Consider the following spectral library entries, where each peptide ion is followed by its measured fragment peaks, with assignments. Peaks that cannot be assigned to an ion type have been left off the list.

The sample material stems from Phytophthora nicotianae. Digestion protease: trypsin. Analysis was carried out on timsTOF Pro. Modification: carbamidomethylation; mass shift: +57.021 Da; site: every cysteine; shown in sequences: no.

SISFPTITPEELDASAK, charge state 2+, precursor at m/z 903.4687
270.146	26 "b3-H2O"
288.160	29 "b3"
407.231	21 "a4"
413.242	12 "PTIT internal"
417.215	117 "b4-H2O"
435.225	27 "b4"
514.273	11 "b5-H2O"
604.336	14 "y6"
615.320	28 "b6-H2O"
633.325	20 "b6"
718.416	20 "a7"
728.400	82 "b7-H2O"
746.411	67 "b7"
829.448	61 "b8-H2O"
847.461	38 "b8"
894.965	14 "precursor-NH3++"
959.473	248 "y9"
1060.521	274 "y10"
1173.606	53 "y11"
1274.663	42 "y12"
1371.710	999 "y13"
1518.783	232 "y14"
1605.806	105 "y15"
1805.923	622 "precursor"
Reliability: secure, 99%

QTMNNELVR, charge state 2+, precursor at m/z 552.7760
230.117	40 "b2"
274.190	64 "y2"
306.680	28 "y5-H2O++"
343.149	27 "b3-H2O"
387.272	25 "y3"
438.227	35 "y7++"
488.760	38 "y8++"
516.318	173 "y4"
544.275	112 "precursor-NH3++"
630.359	525 "y5"
701.251	107 "b6-NH3"
727.373	147 "y6-NH3"
744.406	878 "y6"
858.433	294 "y7-NH3"
875.444	999 "y7"
959.461	38 "y8-NH3"
976.501	198 "y8"
Reliability: secure, 99%

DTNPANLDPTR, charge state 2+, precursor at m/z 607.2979
313.118	20 "b3-H2O"
331.126	46 "b3"
373.221	122 "y3"
428.184	40 "b4"
488.248	125 "y4"
511.255	47 "PANLD internal"
596.235	18 "b6-NH3"
598.291	13 "precursor-H2O++"
601.331	109 "y5"
613.256	17 "b6"
709.314	33 "b7-NH3"
715.378	261 "y6"
726.345	52 "b7"
786.414	162 "y7"
824.343	15 "b8-NH3"
866.442	28 "y8-NH3"
883.467	999 "y8"
997.511	332 "y9"
Reliability: secure, 99%

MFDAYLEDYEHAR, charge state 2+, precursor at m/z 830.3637
334.142	23 "FDA internal"
394.148	27 "b3"
437.188	16 "a4"
463.219	20 "DAYL internal"
465.180	51 "b4"
512.260	24 "y4"
600.255	52 "a5"
628.251	23 "b5"
675.324	68 "y5"
713.338	12 "a6"
741.339	24 "b6"
764.836	39 "y12++"
765.343	45 "y12++ isotope"
790.350	100 "y6"
821.357	32 "precursor-H2O++"
870.370	16 "b7"
919.393	196 "y7"
985.405	14 "b8"
1032.478	190 "y8"
1195.542	104 "y9"
1266.568	39 "y10"
1381.607	184 "y11"
1659.722	999 "precursor"
Reliability: secure, 99%

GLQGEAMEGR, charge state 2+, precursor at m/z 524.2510
361.188	28 "y3"
492.226	171 "y4"
546.238	21 "y5-NH3"
563.263	335 "y5"
692.306	153 "y6"
749.330	999 "y7"
856.352	24 "b9-NH3"
859.380	286 "y8-H2O"
860.366	187 "y8-NH3"
877.388	374 "y8"
Reliability: secure, 99%